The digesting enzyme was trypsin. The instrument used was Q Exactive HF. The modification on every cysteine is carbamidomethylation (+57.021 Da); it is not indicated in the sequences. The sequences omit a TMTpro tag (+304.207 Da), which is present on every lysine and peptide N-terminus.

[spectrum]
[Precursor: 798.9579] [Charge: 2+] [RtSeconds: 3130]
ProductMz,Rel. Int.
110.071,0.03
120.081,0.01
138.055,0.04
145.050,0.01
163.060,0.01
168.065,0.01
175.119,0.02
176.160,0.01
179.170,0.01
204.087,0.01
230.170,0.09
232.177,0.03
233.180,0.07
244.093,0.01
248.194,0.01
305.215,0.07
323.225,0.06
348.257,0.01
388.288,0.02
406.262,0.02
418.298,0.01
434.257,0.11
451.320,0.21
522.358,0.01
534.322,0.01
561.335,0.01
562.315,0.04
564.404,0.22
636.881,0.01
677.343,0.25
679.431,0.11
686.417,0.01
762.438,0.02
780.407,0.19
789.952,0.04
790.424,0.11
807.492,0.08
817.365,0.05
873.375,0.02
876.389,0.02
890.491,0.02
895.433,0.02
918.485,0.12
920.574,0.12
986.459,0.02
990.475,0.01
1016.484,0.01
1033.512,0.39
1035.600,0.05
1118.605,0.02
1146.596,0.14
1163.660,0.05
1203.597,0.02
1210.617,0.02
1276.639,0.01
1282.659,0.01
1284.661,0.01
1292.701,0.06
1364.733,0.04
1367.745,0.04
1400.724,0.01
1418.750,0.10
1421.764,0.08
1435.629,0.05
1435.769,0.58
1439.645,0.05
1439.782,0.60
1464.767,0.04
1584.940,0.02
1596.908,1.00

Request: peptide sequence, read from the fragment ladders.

Precursor (2+) at m/z 798.9579: neutral mass 1595.901 Da.

y series read C-terminus first; origin at water plus a proton (19.018):
y1 451.320: +432.302 = K(+304.21)
y2 564.404: +113.084 = L/I
y3 679.431: +115.027 = D
y4 807.492: +128.061 = Q
y5 920.574: +113.082 = L/I
y6 1035.600: +115.026 = perhaps D
y7 1163.660: +128.060 = Q
Difference between MH+ and the last y ion: 433.25 = E with the terminal +304.21

In the b series, reading runs from the N-terminus and begins at a proton (1.007):
b1 434.257: +433.250 = E with the terminal +304.21
b2 562.315: +128.058 = Q
b3 677.343: +115.028 = perhaps D
b4 790.424: +113.081 = L/I
b5 918.485: +128.061 = Q
b6 1033.512: +115.027 = D
b7 1146.596: +113.084 = L/I
Remainder from the last b ion to MH+ minus water: 432.30 = K(+304.21)

Combined: EQ<gap 115.028>LQDLK. These steps give only the mass of each gap. I and L are not distinguished.

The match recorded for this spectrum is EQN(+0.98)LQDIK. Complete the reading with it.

115.028 Da is N(+0.98), whose residues add up to 115.027.
Calculated mass 1595.902 Da; observed 1595.901 Da.

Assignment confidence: very strong
Annotation:
mz,ion
451.320,y1
564.404,y2
679.431,y3
807.492,y4
920.574,y5
1035.600,y6
1163.660,y7
434.257,b1
562.315,b2
677.343,b3
790.424,b4
918.485,b5
1033.512,b6
1146.596,b7
1016.484,b6-NH3
406.262,a1
534.322,a2
890.491,a5
1118.605,a7
789.952,prec-H2O++
1596.908,prec
305.215,whole tag